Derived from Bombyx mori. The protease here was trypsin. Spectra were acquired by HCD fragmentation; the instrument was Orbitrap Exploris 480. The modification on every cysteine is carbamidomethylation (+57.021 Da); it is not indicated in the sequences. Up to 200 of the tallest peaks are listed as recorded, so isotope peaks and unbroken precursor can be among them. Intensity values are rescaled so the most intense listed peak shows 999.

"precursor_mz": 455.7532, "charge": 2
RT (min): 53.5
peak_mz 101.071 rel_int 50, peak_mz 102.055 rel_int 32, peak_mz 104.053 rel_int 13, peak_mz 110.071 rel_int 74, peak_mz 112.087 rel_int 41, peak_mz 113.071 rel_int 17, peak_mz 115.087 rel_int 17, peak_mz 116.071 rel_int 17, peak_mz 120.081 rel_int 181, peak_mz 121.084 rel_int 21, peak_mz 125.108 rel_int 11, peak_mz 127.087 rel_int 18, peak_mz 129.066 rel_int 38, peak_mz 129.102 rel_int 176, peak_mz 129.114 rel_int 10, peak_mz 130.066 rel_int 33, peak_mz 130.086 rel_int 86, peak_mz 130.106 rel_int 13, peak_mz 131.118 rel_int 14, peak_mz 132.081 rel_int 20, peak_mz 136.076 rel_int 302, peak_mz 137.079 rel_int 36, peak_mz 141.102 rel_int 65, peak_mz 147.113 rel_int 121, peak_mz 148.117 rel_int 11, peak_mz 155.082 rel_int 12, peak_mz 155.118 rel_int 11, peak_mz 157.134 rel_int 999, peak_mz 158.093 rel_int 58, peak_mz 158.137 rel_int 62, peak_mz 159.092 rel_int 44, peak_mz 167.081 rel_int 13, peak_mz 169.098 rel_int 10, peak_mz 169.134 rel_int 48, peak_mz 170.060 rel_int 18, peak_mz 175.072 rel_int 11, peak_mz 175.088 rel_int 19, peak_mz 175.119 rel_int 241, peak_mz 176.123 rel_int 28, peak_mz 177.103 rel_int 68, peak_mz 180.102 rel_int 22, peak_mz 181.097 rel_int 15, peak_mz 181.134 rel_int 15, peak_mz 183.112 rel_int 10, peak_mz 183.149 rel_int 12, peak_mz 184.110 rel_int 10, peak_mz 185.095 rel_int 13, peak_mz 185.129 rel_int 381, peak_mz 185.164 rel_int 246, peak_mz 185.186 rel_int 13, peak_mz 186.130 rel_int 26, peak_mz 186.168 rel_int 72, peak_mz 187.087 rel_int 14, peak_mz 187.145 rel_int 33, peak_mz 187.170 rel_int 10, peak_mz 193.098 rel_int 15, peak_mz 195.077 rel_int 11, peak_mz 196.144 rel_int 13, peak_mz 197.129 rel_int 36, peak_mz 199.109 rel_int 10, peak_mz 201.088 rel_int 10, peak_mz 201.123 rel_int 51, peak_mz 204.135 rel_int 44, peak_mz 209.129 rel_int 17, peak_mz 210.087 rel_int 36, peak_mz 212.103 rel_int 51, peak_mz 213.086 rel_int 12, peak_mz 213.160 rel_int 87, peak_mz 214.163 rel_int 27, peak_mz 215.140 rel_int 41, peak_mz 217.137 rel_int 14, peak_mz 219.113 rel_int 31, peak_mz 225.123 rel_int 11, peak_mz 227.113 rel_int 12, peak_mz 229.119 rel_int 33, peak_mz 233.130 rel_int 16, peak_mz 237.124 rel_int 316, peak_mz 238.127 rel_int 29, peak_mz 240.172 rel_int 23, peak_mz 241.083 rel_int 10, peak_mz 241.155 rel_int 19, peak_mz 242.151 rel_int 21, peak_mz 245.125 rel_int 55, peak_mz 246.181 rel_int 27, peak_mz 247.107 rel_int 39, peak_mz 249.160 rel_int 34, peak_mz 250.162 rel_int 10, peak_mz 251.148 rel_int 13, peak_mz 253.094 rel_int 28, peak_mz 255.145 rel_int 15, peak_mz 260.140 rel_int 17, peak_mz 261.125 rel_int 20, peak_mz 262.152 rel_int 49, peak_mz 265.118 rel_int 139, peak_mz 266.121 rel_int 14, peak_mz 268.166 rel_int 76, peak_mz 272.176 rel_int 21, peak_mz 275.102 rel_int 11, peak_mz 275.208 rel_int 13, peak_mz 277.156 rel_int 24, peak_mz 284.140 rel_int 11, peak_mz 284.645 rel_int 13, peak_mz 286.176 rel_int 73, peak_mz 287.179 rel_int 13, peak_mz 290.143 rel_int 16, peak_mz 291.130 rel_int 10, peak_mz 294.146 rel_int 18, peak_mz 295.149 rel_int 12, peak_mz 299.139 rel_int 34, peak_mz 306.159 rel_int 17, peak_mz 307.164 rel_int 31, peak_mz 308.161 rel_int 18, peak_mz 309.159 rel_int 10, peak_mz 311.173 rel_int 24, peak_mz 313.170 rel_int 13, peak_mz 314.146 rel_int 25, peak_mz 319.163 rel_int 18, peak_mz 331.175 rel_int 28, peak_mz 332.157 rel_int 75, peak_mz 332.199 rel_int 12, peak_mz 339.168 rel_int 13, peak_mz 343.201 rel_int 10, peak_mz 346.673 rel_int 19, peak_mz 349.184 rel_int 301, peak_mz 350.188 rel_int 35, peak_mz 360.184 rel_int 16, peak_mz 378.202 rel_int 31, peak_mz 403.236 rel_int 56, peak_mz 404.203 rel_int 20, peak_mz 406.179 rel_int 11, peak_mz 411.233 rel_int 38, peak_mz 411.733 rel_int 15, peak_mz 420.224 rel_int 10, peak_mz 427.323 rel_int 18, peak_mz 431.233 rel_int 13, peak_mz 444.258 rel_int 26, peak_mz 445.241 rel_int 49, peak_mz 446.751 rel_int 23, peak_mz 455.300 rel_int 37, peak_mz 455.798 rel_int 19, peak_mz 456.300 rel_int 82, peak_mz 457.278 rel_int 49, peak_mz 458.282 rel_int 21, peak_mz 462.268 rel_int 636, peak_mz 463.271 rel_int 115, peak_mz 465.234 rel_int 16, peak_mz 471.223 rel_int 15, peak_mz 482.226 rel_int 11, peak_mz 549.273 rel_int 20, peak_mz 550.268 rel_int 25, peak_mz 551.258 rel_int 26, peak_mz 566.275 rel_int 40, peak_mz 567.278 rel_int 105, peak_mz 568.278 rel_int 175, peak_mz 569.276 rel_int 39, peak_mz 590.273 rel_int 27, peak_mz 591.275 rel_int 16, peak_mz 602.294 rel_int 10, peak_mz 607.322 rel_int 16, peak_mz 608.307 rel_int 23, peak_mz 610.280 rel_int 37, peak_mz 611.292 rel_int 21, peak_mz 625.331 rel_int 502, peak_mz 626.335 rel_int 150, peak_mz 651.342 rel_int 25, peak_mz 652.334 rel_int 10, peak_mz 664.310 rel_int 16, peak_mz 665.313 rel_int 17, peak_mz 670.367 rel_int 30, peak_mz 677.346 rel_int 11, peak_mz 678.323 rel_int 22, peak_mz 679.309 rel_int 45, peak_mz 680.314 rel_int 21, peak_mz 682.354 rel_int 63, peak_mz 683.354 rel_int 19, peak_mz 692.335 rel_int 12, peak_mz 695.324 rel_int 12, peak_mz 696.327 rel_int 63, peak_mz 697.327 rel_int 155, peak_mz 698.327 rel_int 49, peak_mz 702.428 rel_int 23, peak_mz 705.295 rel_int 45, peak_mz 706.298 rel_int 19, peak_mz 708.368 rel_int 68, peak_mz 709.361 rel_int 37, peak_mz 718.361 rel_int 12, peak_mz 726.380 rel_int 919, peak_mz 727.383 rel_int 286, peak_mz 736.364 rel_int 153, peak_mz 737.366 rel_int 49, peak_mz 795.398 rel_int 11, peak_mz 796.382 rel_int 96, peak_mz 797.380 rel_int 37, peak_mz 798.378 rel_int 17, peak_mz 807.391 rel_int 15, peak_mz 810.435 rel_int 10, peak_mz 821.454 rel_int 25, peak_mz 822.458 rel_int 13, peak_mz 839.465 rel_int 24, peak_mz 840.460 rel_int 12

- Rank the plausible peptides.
  1) ALTYLSSR: very strong

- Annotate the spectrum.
  y1 at 175.119; y2 at 262.152; y3 at 349.184; y4 at 462.268; y5 at 625.331; y5^2 at 313.170; y6 at 726.380; y7 at 839.465; b2 at 185.129; b3 at 286.176; y1-NH3 at 158.093; y2-NH3 at 245.125; y3-H2O at 331.175; y3-NH3 at 332.157; y4-H2O at 444.258; y4-NH3 at 445.241; y5-H2O at 607.322; y5-NH3 at 608.307; y6-H2O at 708.368; y7-H2O at 821.454; y7-H2O^2 at 411.233; b3-H2O at 268.166; b4-H2O at 431.233; a2 at 157.134; precursor-H2O^2 at 446.751; internal SS at 175.072; internal LS-H2O at 183.112; internal LT-CO at 187.145; internal LT-H2O at 197.129; internal LS at 201.123; internal LT at 215.140; internal TY-CO at 237.124; internal TY-H2O at 247.107; internal YL-CO at 249.160; internal TY at 265.118; internal YL at 277.156; internal LTY at 378.202; internal TYLS at 465.234; R-NH3 immonium at 112.087; R immonium at 129.114; Y immonium at 136.076; Y immonium isotope at 137.079; a2 isotope at 158.137; y1 isotope at 176.123; b2 isotope at 186.130; internal TY-CO isotope at 238.127; internal YL-CO isotope at 250.162; internal TY isotope at 266.121; b3 isotope at 287.179; y3 isotope at 350.188; y7-H2O^2 isotope at 411.733; y4 isotope at 463.271; y5 isotope at 626.335; y6 isotope at 727.383; y7-H2O isotope at 822.458

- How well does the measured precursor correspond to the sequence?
  Calculated m/z 455.7533 implies an error of -0.1 ppm.

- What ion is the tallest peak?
  The signal at m/z 157.134 is annotated a2: the first 2 residues (AL), charge 1+, minus CO.

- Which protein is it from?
  Coatomer subunit beta (100379188, A0A8R2M0I2), residues 205 to 212 (not unique: other genes encoding it, 2).